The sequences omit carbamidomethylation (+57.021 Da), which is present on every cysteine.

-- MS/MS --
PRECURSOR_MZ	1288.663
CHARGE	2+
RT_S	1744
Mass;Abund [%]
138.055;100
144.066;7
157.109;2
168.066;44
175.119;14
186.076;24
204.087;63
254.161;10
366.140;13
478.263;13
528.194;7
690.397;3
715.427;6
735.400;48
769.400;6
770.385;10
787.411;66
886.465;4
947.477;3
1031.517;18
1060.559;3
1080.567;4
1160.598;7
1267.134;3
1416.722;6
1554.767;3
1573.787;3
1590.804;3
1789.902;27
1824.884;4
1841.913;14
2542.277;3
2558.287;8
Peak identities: b7 (787.411), y6 (735.400), y15 (1789.902), b16 (1841.913), y1 (175.119), y4 (478.263), b7-NH3 (770.385), b2 (254.161), b10 (1160.598), y12 (1416.722), b7-H2O (769.400), b16-NH3 (1824.884), y8 (947.477), y9 (1060.559), y1-H2O (157.109)
Putative peptide: RPIAFSDHVHPVCLPDKETTTR, 0.90
Modifications: only the fixed ones
Molecular formula: C112H178N34O34S
Calculated monoisotopic mass: 2575.2965 Da
Matched intensity: 42%
Species: Equus caballus
Observed mass: 2575.311 Da
Stretches of unproven order: R1-P2, I3-D7, H8-H10, P11-C13, P15-D16, K17-E18

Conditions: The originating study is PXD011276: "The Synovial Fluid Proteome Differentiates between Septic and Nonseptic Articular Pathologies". Sample origin: Equus caballus. Sample details: material: synovial fluid; health: healthy; collection: post mortem, abattoir; extract: ProteoMiner low-abundance protein enrichment, on-bead tryptic digest. The protein sample was treated with trypsin for digestion. The experiment used Q Exactive as its mass spectrometer.